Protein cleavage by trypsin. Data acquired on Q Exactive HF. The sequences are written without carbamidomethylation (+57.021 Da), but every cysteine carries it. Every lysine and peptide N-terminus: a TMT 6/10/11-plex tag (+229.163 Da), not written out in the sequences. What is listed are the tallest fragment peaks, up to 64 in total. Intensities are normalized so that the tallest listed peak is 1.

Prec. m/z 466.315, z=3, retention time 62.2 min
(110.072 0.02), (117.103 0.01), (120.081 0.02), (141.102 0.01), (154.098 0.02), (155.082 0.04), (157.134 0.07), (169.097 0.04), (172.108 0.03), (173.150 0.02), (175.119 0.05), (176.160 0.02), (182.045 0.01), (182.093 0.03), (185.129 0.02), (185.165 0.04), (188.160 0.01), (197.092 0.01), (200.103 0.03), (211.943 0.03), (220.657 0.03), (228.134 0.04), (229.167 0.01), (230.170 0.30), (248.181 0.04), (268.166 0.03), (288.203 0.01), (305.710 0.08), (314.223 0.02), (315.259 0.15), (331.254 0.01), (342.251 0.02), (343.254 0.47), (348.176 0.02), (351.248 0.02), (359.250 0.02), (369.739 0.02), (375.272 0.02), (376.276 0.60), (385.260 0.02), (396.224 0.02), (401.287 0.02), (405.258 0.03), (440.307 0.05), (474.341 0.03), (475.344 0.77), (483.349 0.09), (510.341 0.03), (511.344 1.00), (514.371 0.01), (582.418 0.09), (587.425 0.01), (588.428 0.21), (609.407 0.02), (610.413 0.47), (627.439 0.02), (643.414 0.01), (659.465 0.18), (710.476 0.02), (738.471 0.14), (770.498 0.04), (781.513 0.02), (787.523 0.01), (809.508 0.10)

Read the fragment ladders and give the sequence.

Precursor m/z 466.315, charge 3+, neutral mass 1395.923 Da.

y series from the C-terminal end, starting value H2O + H+ (19.018):
y1 376.276: +357.258 = K(+229.16)
y2 475.344: +99.068 = V
y3 588.428: +113.084 = L/I
y4 659.465: +71.037 = A
y5 787.523: +128.058 = Q
Subtracting the last y ion from MH+: 609.41 = a gap, left open

b ions, from the N-terminus, starting at a proton (1.007):
b1 343.254: +342.247 = L/I with the terminal +229.16
b2 440.307: +97.053 = P
b3 511.344: +71.037 = A
b4 610.413: +99.069 = V
b5 738.471: +128.058 = Q
b6 809.508: +71.037 = A
What is left from the last b ion to MH+ less water: 569.41 = a gap, left open

The peptide matched here is IPAVQAIVK; its mass is calculated as 1395.922 Da. Telling L from I takes more than these masses.

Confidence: 99%
Fragment matches: 141.102 internal PA-CO, 157.134 internal AI-CO, 169.097 internal PA, 172.108 internal QA-CO, 185.129 internal AI, 200.103 internal QA, 228.134 internal VQ, 230.170 cleaved tag, 268.166 internal PAV, 315.259 a1, 343.254 b1, 359.250 y1-NH3, 376.276 y1, 396.224 internal PAVQ, 440.307 b2, 475.344 y2, 483.349 a3, 511.344 b3, 582.418 a4, 588.428 y3, 610.413 b4, 659.465 y4, 710.476 a5, 738.471 b5, 770.498 y5-NH3, 781.513 a6, 787.523 y5, 809.508 b6